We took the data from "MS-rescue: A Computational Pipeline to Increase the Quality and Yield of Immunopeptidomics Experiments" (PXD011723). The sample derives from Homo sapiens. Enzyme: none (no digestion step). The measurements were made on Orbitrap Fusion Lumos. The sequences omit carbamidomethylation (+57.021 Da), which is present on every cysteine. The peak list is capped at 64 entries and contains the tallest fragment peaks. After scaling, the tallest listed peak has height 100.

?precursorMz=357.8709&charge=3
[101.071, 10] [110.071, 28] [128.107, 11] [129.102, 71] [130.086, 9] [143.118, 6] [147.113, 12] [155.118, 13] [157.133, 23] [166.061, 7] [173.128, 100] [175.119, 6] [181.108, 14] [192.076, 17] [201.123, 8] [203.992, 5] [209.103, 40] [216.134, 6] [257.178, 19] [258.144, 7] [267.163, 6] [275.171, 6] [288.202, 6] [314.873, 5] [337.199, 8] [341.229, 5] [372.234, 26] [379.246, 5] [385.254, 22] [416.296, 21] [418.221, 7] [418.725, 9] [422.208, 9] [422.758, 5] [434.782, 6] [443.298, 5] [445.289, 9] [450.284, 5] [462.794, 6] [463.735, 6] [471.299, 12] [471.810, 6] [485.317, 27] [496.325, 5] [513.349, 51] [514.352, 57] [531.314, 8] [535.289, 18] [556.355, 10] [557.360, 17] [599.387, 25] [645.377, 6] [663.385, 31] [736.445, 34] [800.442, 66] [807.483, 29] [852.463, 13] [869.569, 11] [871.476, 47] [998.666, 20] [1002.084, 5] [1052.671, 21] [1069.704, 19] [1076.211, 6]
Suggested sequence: TVAHKIM[+15.9949]QK
Confidence: 99%
Chemical formula: C46H82N14O13S | Protein: Splicing factor 45 (RBM17, Q96I25) | Residues: 237-245 | Observed mass: 1070.591 Da
Fragment matches: 101.071: immonium Q, 110.071: immonium H, 129.102: y1-H2O, 130.086: y1-NH3, 147.113: y1, 173.128: a2, 201.123: b2, 258.144: y2-NH3, 275.171: y2, 337.199: int. AHK, 379.246: int. HKI, 422.208: y3, 450.284: int. AHKI, 535.289: y4, 599.387: y5-CH4SO, 663.385: y5, 736.445: y6-CH4SO, 800.442: y6, 807.483: y7-CH4SO, 871.476: y7